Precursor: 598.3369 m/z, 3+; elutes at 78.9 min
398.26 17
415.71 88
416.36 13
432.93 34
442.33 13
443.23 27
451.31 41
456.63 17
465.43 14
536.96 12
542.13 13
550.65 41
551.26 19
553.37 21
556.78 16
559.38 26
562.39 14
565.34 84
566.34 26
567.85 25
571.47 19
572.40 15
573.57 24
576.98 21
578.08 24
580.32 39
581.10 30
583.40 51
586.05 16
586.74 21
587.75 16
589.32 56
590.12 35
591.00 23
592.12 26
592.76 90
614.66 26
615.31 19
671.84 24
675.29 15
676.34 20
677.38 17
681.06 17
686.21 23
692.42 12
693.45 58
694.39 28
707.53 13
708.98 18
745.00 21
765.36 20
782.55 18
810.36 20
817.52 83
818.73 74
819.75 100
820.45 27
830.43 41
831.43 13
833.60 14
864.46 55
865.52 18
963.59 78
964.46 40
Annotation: y4 2+ = 415.71; b5 2+ = 432.93; y1 = 451.31; y5 2+ = 465.43; b7 2+ = 550.65; y2 = 565.34; y2 13C = 566.34; b9 2+ = 671.84; y3-NH3 = 676.34; y3 = 693.45; b4 = 765.36; y4 = 830.43; y4 13C = 831.43; b5 = 864.46; b5 13C = 865.52; b6 = 963.59; b6 13C = 964.46
First choice: [TMTpro]-TNMNVVHQNK[TMTpro] (99%)
Molecular formula: C64[13C]14H131N19[15N]4O22S
Calculated monoisotopic mass: 1791.9911 Da
Mass error: -1.2 ppm
Explained intensity: 35%
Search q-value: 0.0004
Protein match: Aftiphilin (AFTPH, Q6ULP2)
Stretches of unproven order: T1-N4

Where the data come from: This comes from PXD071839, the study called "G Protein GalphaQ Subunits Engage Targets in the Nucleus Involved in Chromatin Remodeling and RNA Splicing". The biological source of the sample is Homo sapiens. Conditions of this sample: strain: HEK293A; material: cells; extract: streptavidin pulldown of biotinylated proteins; multiplexed conditions: Galphaq(Q209L)-TurboID, Galphaq(wild type)-TurboID, TurboID-CaaX control. The proteins were cleaved with trypsin. Recorded with CID fragmentation (instrument: Orbitrap Fusion). Fragment m/z values are accurate only to about 0.5.